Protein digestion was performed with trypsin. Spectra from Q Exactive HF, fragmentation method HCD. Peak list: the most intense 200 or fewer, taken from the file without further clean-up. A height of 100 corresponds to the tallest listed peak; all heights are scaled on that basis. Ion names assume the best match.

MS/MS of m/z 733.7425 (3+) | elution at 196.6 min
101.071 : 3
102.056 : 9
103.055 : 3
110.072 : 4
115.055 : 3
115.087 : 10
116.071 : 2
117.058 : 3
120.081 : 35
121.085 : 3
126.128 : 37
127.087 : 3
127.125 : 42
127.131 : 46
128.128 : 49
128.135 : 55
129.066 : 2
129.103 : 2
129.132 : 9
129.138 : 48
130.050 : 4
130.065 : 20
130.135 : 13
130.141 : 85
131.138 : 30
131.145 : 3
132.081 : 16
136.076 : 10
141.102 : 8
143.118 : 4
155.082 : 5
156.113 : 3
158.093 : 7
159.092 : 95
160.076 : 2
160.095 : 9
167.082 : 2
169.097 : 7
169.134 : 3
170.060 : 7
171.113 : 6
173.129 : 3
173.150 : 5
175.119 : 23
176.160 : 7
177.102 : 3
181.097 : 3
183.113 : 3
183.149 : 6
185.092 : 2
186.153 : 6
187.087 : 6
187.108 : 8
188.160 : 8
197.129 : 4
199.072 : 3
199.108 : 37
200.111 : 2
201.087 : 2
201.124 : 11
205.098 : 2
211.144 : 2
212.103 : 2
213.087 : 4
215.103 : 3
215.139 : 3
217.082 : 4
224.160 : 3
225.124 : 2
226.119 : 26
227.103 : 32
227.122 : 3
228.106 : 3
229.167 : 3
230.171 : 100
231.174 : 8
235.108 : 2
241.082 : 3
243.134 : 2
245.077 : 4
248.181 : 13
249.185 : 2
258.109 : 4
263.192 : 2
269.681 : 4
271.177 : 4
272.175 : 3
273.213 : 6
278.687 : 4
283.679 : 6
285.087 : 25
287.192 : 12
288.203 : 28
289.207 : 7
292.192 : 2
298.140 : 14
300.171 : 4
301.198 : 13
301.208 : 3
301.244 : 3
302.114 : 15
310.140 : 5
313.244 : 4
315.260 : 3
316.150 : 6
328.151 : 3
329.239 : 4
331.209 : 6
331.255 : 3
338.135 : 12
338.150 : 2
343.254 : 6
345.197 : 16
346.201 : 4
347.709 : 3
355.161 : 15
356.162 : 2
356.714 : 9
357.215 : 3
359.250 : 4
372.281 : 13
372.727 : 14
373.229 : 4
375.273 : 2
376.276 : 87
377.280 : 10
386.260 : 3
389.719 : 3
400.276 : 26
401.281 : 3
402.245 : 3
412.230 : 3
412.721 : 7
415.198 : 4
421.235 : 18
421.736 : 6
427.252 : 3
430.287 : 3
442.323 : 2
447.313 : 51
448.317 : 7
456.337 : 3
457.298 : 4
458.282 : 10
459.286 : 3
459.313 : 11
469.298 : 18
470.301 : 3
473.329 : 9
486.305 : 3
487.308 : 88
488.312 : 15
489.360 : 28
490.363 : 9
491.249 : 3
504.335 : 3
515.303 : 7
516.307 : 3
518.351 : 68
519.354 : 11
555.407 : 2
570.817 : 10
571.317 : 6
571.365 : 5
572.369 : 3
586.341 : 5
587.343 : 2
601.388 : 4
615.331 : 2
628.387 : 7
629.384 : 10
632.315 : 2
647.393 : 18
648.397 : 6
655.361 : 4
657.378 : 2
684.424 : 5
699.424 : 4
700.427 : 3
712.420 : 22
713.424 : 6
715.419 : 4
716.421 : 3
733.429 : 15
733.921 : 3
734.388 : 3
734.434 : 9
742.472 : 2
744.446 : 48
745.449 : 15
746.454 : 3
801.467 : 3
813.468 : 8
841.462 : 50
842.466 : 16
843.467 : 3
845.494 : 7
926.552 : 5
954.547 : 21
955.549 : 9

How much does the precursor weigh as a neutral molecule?
By the relation M = (m/z − 1.00728) × 3, M is 2198.206 Da.

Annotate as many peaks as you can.
230.171 -> tag ion; 159.092 -> immonium W; 487.308 -> b3; 376.276 -> y1; 130.141 -> tag reporter; 518.351 -> y3; 128.135 -> tag reporter; 447.313 -> y2; 841.462 -> b6; 128.128 -> tag reporter; 744.446 -> y5; 129.138 -> tag reporter; 127.131 -> tag reporter; 127.125 -> tag reporter; 199.108 -> internal TP; 126.128 -> tag reporter; 227.103 -> internal PE; 131.138 -> tag reporter; 400.276 -> b2; 226.119 -> internal PQ; 712.420 -> b5; 954.547 -> b7; 647.393 -> y4; 469.298 -> b3-H2O; 842.466 -> b6 iso1; 488.312 -> b3 iso1; 355.161 -> internal PQE; 745.449 -> y5 iso1; 302.114 -> internal WD; 298.140 -> internal PEA; 372.727 -> y5 2+; 130.135 -> tag reporter; 372.281 -> a2; 287.192 -> b1; 201.124 -> internal LS; 519.354 -> y3 iso1; 459.313 -> a3; 377.280 -> y1 iso1; 629.384 -> y4-H2O; 129.132 -> tag reporter; 102.056 -> immonium E; 160.095 -> immonium W iso1; 955.549 -> b7 iso1; 813.468 -> a6; 231.174 -> tag ion iso1; 187.108 -> internal DV-CO; 448.317 -> y2 iso1; 845.494 -> y6; 171.113 -> internal TP-CO; 648.397 -> y4 iso1; 316.150 -> internal DVT; 713.424 -> b5 iso1; 310.140 -> internal TPE-H2O; 926.552 -> y7-H2O; 684.424 -> a5; 258.109 -> internal QE; 373.229 -> y5 2+ iso1; 415.198 -> internal LWD; 359.250 -> y1-NH3; 300.171 -> internal LW; 215.139 -> internal EL-CO; 131.145 -> tag reporter; 181.097 -> internal TP-H2O; 470.301 -> b3-H2O iso1; 224.160 -> y2 2+; 843.467 -> b6 iso2; 228.106 -> internal PE iso1; 401.281 -> b2 iso1; 101.071 -> immonium Q; 328.151 -> internal TPE; 215.103 -> internal DV; 227.122 -> internal PQ iso1; 430.287 -> y2-NH3; 272.175 -> internal LW-CO; 746.454 -> y5 iso2; 173.129 -> internal LS-CO; 183.113 -> internal LS-H2O; 200.111 -> internal TP iso1; 243.134 -> internal EL; 201.087 -> internal EA; 185.092 -> internal SP; 167.082 -> internal SP-H2O; 356.162 -> internal PQE iso1; 225.124 -> internal EL-H2O

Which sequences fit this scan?
[+229.1629]-GLSPQELWDVTPEAAK[+229.1629] - confident, 99%

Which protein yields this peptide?
Light harvesting protein (Lhcf15_1, R1CMT6), residues 115 to 130; it is shared, with other genes numbering 1.

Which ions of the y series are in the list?
y1, y2, y3, y4, y5 and y6.